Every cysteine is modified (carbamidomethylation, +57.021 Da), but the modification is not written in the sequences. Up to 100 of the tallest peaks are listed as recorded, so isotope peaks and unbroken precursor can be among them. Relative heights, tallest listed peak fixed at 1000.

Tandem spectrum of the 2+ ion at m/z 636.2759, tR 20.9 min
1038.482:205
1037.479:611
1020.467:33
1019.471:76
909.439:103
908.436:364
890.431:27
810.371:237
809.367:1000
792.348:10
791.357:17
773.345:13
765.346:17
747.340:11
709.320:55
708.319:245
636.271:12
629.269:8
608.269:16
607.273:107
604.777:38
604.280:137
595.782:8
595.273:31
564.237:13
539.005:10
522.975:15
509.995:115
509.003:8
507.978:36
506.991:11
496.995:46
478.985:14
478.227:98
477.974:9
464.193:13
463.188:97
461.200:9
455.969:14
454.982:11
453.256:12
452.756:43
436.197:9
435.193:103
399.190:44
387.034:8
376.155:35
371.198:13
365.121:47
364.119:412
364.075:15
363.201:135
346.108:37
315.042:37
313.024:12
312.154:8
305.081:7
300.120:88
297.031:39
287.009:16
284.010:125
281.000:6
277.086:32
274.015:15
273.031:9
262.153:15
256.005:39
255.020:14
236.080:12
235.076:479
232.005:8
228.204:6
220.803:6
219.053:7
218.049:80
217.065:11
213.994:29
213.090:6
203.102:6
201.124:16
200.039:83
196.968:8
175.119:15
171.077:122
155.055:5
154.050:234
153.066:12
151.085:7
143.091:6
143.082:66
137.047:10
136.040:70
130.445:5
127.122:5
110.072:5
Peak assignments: 175.119: y1 +R, 262.153: y2 +S, 363.201: y3 +T, 478.227: y4 +D, 607.273: y5 +E, 708.319: y6 +T, 809.367: y7 +T, 908.436: y8 +V, 1037.479: y9 +E, 235.076: b2 +SM[Oxidation], 364.119: b3 +E, 463.188: b4 +V, 564.237: b5 +T, 461.200: y4-17, 791.357: y7-18, 792.348: y7-17, 890.431: y8-18, 1019.471: y9-18, 171.077: b2-64, 217.065: b2-18, 300.120: b3-64, 346.108: b3-18, 399.190: b4-64, 435.193: a4, 604.280: precursor-64^2, 201.124: int VT, 203.102: int TT, 277.086: int M[Oxidation]E, 376.155: int M[Oxidation]EV, 236.080: b2 M+1, 365.121: b3 M+1, 436.197: a4 M+1, 464.193: b4 M+1, 604.777: precursor-64^2 M+1, 709.320: y6 M+1, 810.371: y7 M+1, 909.439: y8 M+1, 1020.467: y9-18 M+1, 1038.482: y9 M+1
Peptide: SM[Oxidation]EVTTEDTSR [99%]
Modified residues: oxidation on M2
Molecular formula: C48H82N14O24S
Calculated mass: 1270.5347 Da
Precursor mass error: +2.0 ppm
Intensity explained: 77%
Protein match: Uncharacterized protein C11orf24 (C11orf24, Q96F05)
Residues: 76-86

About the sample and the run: The sample was taken from Homo sapiens. These are HCD spectra.